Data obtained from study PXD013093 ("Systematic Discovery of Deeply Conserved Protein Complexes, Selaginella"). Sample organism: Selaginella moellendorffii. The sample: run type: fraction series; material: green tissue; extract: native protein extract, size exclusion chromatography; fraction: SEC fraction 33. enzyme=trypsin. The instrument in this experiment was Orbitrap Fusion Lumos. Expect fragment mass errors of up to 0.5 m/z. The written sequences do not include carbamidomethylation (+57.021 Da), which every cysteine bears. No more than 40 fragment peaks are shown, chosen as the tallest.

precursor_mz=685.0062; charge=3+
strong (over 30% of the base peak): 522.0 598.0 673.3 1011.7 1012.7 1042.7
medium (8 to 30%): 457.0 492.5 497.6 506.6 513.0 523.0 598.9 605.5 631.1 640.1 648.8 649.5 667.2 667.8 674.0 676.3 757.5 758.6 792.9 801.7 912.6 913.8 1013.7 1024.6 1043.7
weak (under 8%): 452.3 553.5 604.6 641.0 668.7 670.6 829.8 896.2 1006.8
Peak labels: y4 = 452.3; y5 +T = 553.5; y7 +GF = 757.5; y10 +PST = 1042.7; y10 2+ = 522.0; b8 = 912.6; b8 2+ = 457.0; b9 +V = 1011.7; b9 2+ = 506.6; b15 2+ = 801.7; y10-H2O 2+ = 513.0; b9-H2O 2+ = 497.6; b12-H2O 2+ = 640.1; y7 13C = 758.6; b9 13C = 1012.7; y10 13C = 1043.7
Call: KDVFTGTYVPSTGFTGGYR, 90%
Molecular formula: C94H137N23O29
Intensity explained: 53%
Precursor neutral mass: 2051.997 Da
Order not shown by the fragments: K1-Y8, P10-T12, G13-F14, G16-R19